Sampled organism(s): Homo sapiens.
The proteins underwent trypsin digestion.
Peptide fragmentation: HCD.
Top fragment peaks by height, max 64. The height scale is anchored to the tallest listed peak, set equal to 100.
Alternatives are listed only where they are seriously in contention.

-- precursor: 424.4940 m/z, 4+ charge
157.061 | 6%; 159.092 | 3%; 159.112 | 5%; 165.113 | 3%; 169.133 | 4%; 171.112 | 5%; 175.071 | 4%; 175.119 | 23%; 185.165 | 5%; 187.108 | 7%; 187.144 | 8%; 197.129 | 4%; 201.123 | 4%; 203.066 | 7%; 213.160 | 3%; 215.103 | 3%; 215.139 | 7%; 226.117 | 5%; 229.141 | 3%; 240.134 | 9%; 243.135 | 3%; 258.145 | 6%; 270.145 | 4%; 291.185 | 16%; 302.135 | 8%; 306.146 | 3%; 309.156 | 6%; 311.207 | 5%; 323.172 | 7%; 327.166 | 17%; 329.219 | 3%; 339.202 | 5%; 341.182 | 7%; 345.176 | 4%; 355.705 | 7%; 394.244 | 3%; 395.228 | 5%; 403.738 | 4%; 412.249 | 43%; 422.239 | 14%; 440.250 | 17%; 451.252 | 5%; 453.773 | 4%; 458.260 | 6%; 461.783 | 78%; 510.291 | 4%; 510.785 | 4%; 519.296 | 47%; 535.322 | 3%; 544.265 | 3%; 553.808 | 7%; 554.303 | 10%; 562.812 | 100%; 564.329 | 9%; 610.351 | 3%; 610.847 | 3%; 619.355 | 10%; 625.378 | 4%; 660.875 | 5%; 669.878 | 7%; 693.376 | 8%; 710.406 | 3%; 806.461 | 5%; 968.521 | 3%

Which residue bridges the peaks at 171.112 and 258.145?
Spacing 87.033 -> serine (S), residue mass 87.032.

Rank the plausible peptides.
IGSVTISDVLEIHRR
Posterior probability: 0.99
Not ruled out: n/a

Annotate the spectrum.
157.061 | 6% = n/a; 159.092 | 3% = n/a; 159.112 | 5% = int SV-CO; 165.113 | 3% = n/a; 169.133 | 4% = n/a; 171.112 | 5% = b2; 175.071 | 4% = int SD-CO; 175.119 | 23% = y1; 185.165 | 5% = int VL-CO; 187.108 | 7% = int SV; 187.144 | 8% = int TI-CO; 197.129 | 4% = int TI-H2O; 201.123 | 4% = int VT; 203.066 | 7% = int SD; 213.160 | 3% = int VL; 215.103 | 3% = int DV; 215.139 | 7% = int TI; 226.117 | 5% = n/a; 229.141 | 3% = n/a; 240.134 | 9% = b3-H2O; 243.135 | 3% = int LE; 258.145 | 6% = b3; 270.145 | 4% = n/a; 291.185 | 16% = y4²⁺; 302.135 | 8% = int SDV; 306.146 | 3% = n/a; 309.156 | 6% = n/a; 311.207 | 5% = n/a; 323.172 | 7% = n/a; 327.166 | 17% = n/a; 329.219 | 3% = n/a; 339.202 | 5% = b4-H2O; 341.182 | 7% = n/a; 345.176 | 4% = int GSVT; 355.705 | 7% = y5²⁺; 394.244 | 3% = n/a; 395.228 | 5% = n/a; 403.738 | 4% = y6-NH3²⁺; 412.249 | 43% = y6²⁺; 422.239 | 14% = n/a; 440.250 | 17% = b5-H2O; 451.252 | 5% = y3-NH3; 453.773 | 4% = n/a; 458.260 | 6% = b5; 461.783 | 78% = y7²⁺; 510.291 | 4% = y8-H2O²⁺; 510.785 | 4% = y8-NH3²⁺; 519.296 | 47% = y8²⁺; 535.322 | 3% = n/a; 544.265 | 3% = n/a; 553.808 | 7% = y9-H2O²⁺; 554.303 | 10% = y9-NH3²⁺; 562.812 | 100% = y9²⁺; 564.329 | 9% = n/a; 610.351 | 3% = y10-H2O²⁺; 610.847 | 3% = y10-NH3²⁺; 619.355 | 10% = y10²⁺; 625.378 | 4% = n/a; 660.875 | 5% = y11-H2O²⁺; 669.878 | 7% = y11²⁺; 693.376 | 8% = y5-NH3; 710.406 | 3% = y5; 806.461 | 5% = y6-NH3; 968.521 | 3% = n/a

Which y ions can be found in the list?
y1, y4, y5, y6, y7, y8, y9, y10 and y11.

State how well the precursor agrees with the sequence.
A theoretical m/z of 424.4942 puts the error at -0.4 ppm.

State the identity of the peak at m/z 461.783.
For m/z 461.783, the assignment is y7²⁺: the last 7 residues (VLEIHRR), charge 2+.

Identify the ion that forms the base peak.
The peak at m/z 562.812 is y9²⁺: the last 9 residues (SDVLEIHRR), charge 2+.